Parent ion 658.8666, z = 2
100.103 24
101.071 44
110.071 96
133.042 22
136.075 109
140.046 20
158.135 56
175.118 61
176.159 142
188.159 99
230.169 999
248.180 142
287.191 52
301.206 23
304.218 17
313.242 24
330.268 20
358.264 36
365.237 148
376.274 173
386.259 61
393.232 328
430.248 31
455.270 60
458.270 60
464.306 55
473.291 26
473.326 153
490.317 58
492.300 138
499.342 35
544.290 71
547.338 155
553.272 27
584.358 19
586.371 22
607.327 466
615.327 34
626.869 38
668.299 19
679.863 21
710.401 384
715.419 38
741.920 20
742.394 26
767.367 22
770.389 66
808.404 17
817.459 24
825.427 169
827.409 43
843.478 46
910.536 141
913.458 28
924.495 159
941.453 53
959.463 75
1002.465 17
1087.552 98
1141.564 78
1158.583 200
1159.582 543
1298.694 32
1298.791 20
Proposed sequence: [TMT6plex]-YVDYGNK[TMT6plex]
Match probability: 99%
Modifications: a TMT 6/10/11-plex tag on the N-terminus and a TMT 6/10/11-plex tag on K7
Calculated monoisotopic mass: 1315.7178 Da
Explained intensity: 56%
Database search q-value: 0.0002
Taxon: Nematostella vectensis
Measured neutral mass: 1315.719 Da
Assigned peaks:
- 136.075: immonium Y
- 230.169: whole tag
- 358.264: y1-H2O
- 365.237: a1
- 376.274: y1
- 393.232: b1
- 464.306: a2
- 473.291: y2-NH3
- 490.317: y2
- 492.300: b2
- 547.338: y3
- 607.327: b3
- 710.401: y4
- 742.394: a4
- 770.389: b4
- 808.404: y5-NH3
- 825.427: y5
- 827.409: b5
- 913.458: a6
- 924.495: y6
- 941.453: b6

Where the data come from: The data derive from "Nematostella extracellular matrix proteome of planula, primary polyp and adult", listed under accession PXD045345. This one is from Nematostella vectensis. For digestion, trypsin was used. Note that the instrument was Q Exactive.